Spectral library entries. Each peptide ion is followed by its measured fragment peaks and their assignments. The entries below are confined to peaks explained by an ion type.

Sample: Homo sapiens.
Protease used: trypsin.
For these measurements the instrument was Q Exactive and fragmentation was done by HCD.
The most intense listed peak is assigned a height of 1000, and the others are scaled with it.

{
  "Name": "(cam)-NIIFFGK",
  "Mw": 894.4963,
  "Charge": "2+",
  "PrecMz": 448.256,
  "mass_to_charge": [120.081, 129.102, 130.087, 144.077, 147.113, 172.072, 177.102, 186.124, 187.108, 199.181, 204.135, 205.097, 227.176, 233.165, 257.161, 261.160, 267.150, 268.129, 285.156, 295.144, 306.182, 333.193, 351.203, 352.165, 381.213, 408.228, 465.252, 498.272, 611.356, 724.442],
  "ab": [424, 350, 152, 528, 257, 305, 77, 167, 51, 45, 818, 20, 35, 212, 1000, 274, 93, 69, 160, 43, 23, 29, 831, 36, 20, 25, 32, 589, 604, 33],
  "ann": ["Imm-F", "y1-H2O", "y1-NH3", "a1", "y1", "b1", "internal FG-CO", "y2-H2O", "y2-NH3", "internal II-CO", "y2", "internal FG", "internal II", "internal IF-CO", "a2", "internal IF", "internal FF-CO", "b2-NH3", "b2", "internal FF", "y5²⁺", "y3-H2O", "y3", "internal FFG", "b3-NH3", "internal IFF", "internal IFFG", "y4", "y5", "y6"]
}
Certainty: fairly confident

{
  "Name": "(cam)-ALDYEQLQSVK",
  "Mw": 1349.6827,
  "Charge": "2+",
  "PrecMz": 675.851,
  "mass_to_charge": [101.071, 102.055, 129.102, 130.086, 136.076, 147.113, 169.098, 187.108, 201.124, 214.155, 228.171, 229.118, 240.099, 242.150, 246.182, 251.103, 258.109, 279.097, 333.214, 357.177, 408.141, 421.172, 444.250, 461.272, 536.198, 574.357, 649.286, 685.393, 702.415, 831.460, 994.526, 1092.531, 1109.549, 1222.626],
  "ab": [516, 29, 225, 73, 110, 116, 35, 21, 67, 1000, 22, 31, 22, 234, 26, 31, 26, 26, 92, 168, 24, 22, 30, 71, 45, 59, 41, 30, 60, 58, 91, 34, 292, 39],
  "ann": ["a1", "Imm-E", "y1-H2O", "y1-NH3", "Imm-Y", "y1", "internal SV-H2O", "internal SV", "internal LD-CO", "a2", "y2-H2O", "internal LD", "internal EQ-H2O", "b2", "y2", "internal DY-CO", "internal EQ", "internal DY", "y3", "b3", "internal DYE", "internal YEQ", "y4-NH3", "y4", "internal DYEQ", "y5", "b5", "y6-NH3", "y6", "y7", "y8", "y9-NH3", "y9", "y10"]
}
Certainty: fairly confident

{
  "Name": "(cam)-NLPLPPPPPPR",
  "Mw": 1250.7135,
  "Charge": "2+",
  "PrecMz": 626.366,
  "mass_to_charge": [144.077, 172.072, 175.119, 183.149, 195.113, 211.144, 257.161, 282.169, 285.156, 330.696, 379.222, 382.209, 466.278, 563.332, 660.386, 757.436, 967.574],
  "ab": [321, 332, 72, 178, 109, 119, 1000, 84, 323, 88, 393, 51, 54, 141, 100, 490, 730],
  "ann": ["a1", "b1", "y1", "internal LP-CO", "internal PP", "internal LP", "a2", "y5²⁺", "b2", "y6²⁺", "y7²⁺", "b3", "y4", "y5", "y6", "y7", "y9"]
}
Certainty: fairly confident